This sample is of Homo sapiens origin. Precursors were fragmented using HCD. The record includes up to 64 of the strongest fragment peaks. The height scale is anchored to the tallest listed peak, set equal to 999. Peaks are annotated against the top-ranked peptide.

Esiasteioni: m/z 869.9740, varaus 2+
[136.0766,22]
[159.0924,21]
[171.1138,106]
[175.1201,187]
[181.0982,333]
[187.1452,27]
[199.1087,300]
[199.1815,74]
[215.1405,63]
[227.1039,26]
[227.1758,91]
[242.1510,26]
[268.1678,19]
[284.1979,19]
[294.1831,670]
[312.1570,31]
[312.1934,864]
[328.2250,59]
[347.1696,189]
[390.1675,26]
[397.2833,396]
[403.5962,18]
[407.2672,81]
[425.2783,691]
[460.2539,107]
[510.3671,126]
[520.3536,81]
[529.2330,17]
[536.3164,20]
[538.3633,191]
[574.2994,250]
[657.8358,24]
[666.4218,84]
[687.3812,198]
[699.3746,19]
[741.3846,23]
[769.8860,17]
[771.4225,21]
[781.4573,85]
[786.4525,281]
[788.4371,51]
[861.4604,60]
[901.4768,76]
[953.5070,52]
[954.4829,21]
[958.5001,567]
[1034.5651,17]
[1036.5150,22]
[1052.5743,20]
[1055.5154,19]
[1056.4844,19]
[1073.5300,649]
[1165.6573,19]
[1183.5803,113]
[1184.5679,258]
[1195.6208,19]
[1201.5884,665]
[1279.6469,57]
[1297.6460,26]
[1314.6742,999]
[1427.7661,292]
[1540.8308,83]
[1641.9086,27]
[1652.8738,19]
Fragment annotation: 175.1201 y1 +R, 347.1696 y3 +GD, 460.2539 y4 +L, 574.2994 y5 +N, 687.3812 y6 +I, 786.4525 y7 +V, 901.4768 y8 +D, 958.5001 y9 +G, 1073.5300 y10 +D, 1201.5884 y11 +Q, 1314.6742 y12 +L, 657.8358 y12 2+, 1427.7661 y13 +I, 1540.8308 y14 +L, 199.1087 b2 +PT, 312.1934 b3 +L, 425.2783 b4 +I, 538.3633 b5 +L, 666.4218 b6 +Q, 781.4573 b7 +D, 953.5070 b9 +GD, 1052.5743 b10 +V, 1165.6573 b11 +I, 1055.5154 y10-H2O, 1183.5803 y11-H2O, 1184.5679 y11-NH3, 1297.6460 y12-NH3, 181.0982 b2-H2O, 294.1831 b3-H2O, 407.2672 b4-H2O, 520.3536 b5-H2O, 1034.5651 b10-H2O, 171.1138 a2, 284.1979 a3, 397.2833 a4, 510.3671 a5, 861.4604 parent-NH3 2+, 187.1452 int(TL-CO), 199.1815 int(LI-CO), 215.1405 int(TL), 227.1758 int(LI), 242.1510 int(LQ), 328.2250 int(TLI)
Interpretation: PTLILQDGDVINLGDR
P(correct): 99%
Modifications: none | Formula: C75H127N21O26 | Calculated mass: 1737.9261 Da | Error: +4.2 ppm | Intensity explained: 95% | Bonds covered: 13 of 15 | Protein: Acyl-coenzyme A thioesterase MBLAC2 (MBLAC2, Q68D91) | Position in protein: 145-160 | Species: Homo sapiens | Residues whose order the peaks leave open: P1-T2, G14-D15